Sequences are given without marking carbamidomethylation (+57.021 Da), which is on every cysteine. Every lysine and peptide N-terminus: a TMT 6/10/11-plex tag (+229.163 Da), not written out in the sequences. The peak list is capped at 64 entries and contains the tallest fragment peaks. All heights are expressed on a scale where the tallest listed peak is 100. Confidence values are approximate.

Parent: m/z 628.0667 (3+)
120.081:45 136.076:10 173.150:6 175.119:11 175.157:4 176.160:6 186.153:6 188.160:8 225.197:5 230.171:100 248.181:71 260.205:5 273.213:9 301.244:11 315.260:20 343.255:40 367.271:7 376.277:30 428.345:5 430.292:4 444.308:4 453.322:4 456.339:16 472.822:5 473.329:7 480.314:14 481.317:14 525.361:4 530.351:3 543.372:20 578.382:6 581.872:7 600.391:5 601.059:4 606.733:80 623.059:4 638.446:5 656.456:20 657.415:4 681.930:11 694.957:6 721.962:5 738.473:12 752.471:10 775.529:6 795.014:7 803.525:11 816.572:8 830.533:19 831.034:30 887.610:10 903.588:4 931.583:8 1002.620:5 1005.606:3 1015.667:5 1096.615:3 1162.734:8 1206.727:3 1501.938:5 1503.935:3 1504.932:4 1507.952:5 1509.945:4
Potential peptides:
1. LISLFQAM[Oxidation]KK	99%
Molecular formula: C79[13C]12H155N16[15N]3O20S
Theoretical neutral mass: 1881.1730 Da
Matched intensity: 56%
Cleavages seen: 9 of 9
Precursor neutral mass: 1881.178 Da
Stretches of unproven order: none
Peak identities: y1 = 376.277 | y2++ = 367.271 | b1 = 343.255 | b2 = 456.339 | b3 = 543.372 | b4 = 656.456 | b5 = 803.525 | b6 = 931.583 | b7 = 1002.620 | y3-CH4SO = 816.572 | y4-CH4SO = 887.610 | y5-CH4SO = 1015.667 | y6-CH4SO = 1162.734 | b3-H2O = 525.361 | b4-H2O = 638.446 | a1 = 315.260 | a2 = 428.345 | a5 = 775.529 | a6 = 903.588 | parent-CH4SO+++ = 606.733 | imm(F) = 120.081 | cleaved tag = 230.171

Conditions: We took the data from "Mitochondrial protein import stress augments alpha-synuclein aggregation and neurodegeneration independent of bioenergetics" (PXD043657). Organism: Mus musculus. Sample details: material: spinal cord, Triton X-100 insoluble fraction; extract: 0.5% Triton X-100 insoluble fraction. The proteins were cleaved with trypsin. MS instrument: Orbitrap Fusion Lumos.